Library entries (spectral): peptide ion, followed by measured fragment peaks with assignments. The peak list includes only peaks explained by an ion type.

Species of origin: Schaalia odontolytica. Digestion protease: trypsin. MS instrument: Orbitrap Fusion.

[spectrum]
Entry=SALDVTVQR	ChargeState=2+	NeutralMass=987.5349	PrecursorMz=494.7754
       MZ Intensity Annotation
  717.388       999        y6
  830.472       475        y7
  503.293       255        y4
  131.081       141        a2
  159.076       126        b2
  229.118        97   int. LD
  201.123        97   int. VT
  402.245        90        y3
  175.118        69        y1
  387.186        64        b4
  699.375        40    y6-H2O
  303.177        40        y2
  286.150        30    y2-NH3
  272.160        29        b3
  157.133        22 int. AL-CO
  183.113        19 int. VT-H2O
  300.155        17  int. ALD
  812.460        17    y7-H2O
  185.128        12   int. AL
  901.506        12        y8
  173.128        12 int. VT-CO
  328.186        12  int. LDV
How sure: almost certain